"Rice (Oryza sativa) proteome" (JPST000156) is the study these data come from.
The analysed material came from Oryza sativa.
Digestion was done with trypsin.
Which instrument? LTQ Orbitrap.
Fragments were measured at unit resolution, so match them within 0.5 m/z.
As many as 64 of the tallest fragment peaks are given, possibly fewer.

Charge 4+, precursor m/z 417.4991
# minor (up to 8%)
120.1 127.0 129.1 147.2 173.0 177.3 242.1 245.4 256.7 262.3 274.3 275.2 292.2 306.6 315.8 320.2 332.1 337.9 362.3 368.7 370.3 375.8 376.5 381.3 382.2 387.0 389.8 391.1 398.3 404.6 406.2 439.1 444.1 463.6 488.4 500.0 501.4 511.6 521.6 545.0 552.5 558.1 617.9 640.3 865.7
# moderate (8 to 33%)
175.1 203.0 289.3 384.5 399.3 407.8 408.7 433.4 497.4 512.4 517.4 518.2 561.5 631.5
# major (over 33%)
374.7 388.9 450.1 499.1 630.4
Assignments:
175.1 y_1
262.3 y_2
399.3 y_3
512.4 y_4
640.3 y_5
865.7 y_7
289.3 y_7^3
497.4 y_8^2
561.5 y_9^2
374.7 y_9^3
499.1 y_12^3
173.0 b_2
320.2 b_3
292.2 a_3
433.4 y_7^2 or b_4
450.1 y_11^3 or b_8^2
518.2 y_13^3 or a_5
120.1 immonium F
Proposed peptide: DGFIIKKPQKIHSR
Certainty: very high
PTMs: none
Matched intensity: 49%
Observed mass: 1665.967 Da